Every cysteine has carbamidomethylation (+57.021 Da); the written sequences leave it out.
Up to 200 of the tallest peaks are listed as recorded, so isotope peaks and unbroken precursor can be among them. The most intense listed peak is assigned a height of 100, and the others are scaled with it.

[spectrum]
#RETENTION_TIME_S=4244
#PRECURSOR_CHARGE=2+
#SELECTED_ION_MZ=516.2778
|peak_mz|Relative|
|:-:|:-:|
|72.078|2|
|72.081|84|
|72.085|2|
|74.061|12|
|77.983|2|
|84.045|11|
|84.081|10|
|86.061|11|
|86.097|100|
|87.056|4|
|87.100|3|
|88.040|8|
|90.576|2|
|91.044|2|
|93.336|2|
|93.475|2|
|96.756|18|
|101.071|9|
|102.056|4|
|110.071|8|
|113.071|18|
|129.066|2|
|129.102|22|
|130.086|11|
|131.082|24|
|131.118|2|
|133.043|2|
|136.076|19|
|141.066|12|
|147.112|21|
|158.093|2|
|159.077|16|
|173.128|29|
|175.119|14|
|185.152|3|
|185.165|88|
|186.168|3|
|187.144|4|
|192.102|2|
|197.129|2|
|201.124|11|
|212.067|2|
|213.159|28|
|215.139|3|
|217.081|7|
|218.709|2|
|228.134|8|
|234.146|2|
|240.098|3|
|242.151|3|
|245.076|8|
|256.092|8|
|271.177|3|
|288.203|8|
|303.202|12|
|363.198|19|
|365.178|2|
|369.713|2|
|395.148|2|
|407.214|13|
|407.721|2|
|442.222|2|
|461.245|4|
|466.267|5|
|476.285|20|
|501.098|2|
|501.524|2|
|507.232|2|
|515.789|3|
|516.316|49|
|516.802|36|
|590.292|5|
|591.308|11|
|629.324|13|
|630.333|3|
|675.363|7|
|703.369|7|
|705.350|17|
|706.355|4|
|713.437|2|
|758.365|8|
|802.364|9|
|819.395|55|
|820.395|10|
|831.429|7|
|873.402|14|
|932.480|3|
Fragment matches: imm V = 72.081, imm T = 74.061, imm L/I = 86.097, imm N = 87.056, imm L/I isotope = 87.100, imm D = 88.040, y1-17 = 158.093, int LS-28 = 173.128, y1 = 175.119, a2 = 185.165, a2 isotope = 186.168, int LS = 201.124, b2 = 213.159, int LN = 228.134, y3 = 363.198, y4 = 476.285, y5 = 591.308, y6 = 705.350, y6 isotope = 706.355, y7-17 = 802.364, y7 = 819.395, y7 isotope = 820.395, y8 = 932.480
Candidates, best first:
1) VLNNDLSTR (almost certain)
Modified residues: none; Elemental formula: C42H74N14O16; Calculated monoisotopic mass: 1030.5407 Da; Share of listed intensity explained: 52%; Source protein: Elongation factor 1-gamma (TRIADDRAFT_63207, B3RJK0); Position in protein: 156-164
Likely also present: GTDEYYGVK (2+, m/z 516.24): y1 = 147.112, b2 = 159.077, y3 = 303.202, y4 = 466.267, y5 = 629.324, y7 = 873.402

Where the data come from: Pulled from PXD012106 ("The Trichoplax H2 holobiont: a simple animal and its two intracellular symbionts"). Species: Trichoplax sp. H2. The sample: material: whole animals. The enzyme used for digestion was trypsin. Spectra were acquired by HCD fragmentation; the instrument was Q Exactive.